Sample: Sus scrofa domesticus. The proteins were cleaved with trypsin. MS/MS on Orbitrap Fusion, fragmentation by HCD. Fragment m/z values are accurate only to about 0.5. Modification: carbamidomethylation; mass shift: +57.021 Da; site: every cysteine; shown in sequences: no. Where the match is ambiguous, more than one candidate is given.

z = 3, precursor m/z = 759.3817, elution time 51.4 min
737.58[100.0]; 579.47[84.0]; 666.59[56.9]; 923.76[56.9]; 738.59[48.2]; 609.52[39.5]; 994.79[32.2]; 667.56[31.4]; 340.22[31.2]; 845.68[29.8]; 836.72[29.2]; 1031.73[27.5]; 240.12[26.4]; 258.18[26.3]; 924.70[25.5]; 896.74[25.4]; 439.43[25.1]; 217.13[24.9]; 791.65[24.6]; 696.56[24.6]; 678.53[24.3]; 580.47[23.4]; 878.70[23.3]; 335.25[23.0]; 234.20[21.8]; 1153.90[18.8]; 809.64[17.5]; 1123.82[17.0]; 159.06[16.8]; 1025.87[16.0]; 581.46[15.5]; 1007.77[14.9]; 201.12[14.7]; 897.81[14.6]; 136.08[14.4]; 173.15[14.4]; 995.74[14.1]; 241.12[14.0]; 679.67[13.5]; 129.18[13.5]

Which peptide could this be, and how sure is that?
MAHVGISLSEQEASVASPFTSK
Estimated confidence: high, 99%

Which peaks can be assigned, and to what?
234.20 -> y_2; 335.25 -> y_3; 579.47 -> y_5; 666.59 -> y_6; 737.58 -> y_7; 836.72 -> y_8; 923.76 -> y_9; 994.79 -> y_10; 1123.82 -> y_11; 340.22 -> b_3; 439.43 -> b_4; 609.52 -> b_6; 696.56 -> b_7; 809.64 -> b_8; 896.74 -> b_9; 1025.87 -> b_10; 1153.90 -> b_11; 678.53 -> b_7-H2O; 878.70 -> b_9-H2O; 1007.77 -> b_10-H2O; 580.47 -> y_5 isotope; 667.56 -> y_6 isotope; 679.67 -> b_7-H2O isotope; 738.59 -> y_7 isotope; 897.81 -> b_9 isotope; 924.70 -> y_9 isotope; 995.74 -> y_10 isotope

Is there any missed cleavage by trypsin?
No, none.